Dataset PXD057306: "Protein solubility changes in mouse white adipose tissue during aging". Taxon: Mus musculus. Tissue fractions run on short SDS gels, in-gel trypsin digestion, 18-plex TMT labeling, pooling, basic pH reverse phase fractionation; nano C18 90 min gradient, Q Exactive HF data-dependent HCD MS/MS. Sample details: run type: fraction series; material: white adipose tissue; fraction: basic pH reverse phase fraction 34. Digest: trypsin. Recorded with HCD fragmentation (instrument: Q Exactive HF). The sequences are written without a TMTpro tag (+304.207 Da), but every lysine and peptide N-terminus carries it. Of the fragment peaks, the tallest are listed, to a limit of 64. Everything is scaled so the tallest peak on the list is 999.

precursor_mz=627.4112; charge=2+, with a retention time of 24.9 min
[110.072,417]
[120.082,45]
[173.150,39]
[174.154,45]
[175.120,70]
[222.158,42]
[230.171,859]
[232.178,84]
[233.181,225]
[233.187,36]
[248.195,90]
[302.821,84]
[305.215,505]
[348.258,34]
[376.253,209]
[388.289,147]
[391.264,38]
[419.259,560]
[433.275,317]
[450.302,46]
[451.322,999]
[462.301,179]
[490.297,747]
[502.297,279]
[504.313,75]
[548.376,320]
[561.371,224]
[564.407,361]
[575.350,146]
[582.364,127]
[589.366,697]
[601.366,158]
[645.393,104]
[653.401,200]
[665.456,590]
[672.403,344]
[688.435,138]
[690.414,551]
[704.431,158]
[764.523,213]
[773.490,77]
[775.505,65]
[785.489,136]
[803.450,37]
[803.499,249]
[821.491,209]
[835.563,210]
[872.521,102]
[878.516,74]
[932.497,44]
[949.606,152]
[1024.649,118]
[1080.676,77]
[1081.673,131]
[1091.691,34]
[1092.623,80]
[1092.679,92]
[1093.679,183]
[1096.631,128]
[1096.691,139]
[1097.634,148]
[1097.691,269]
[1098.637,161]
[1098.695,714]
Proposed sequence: AGASVLK
Confidence in the match: 0.80
Competing matches: AGASVIK (0.05)
Mass alone cannot separate the I and L versions.
Neutral mass: 1252.808 Da
What each peak is (best match): 451.322 (y(1)), 564.407 (y(2)), 376.253 (b(1)), 433.275 (b(2)), 504.313 (b(3)), 690.414 (b(5)), 803.499 (b(6)), 672.403 (b(5)-H2O), 785.489 (b(6)-H2O), 348.258 (a(1)), 775.505 (a(6)), 305.215 (tag ion)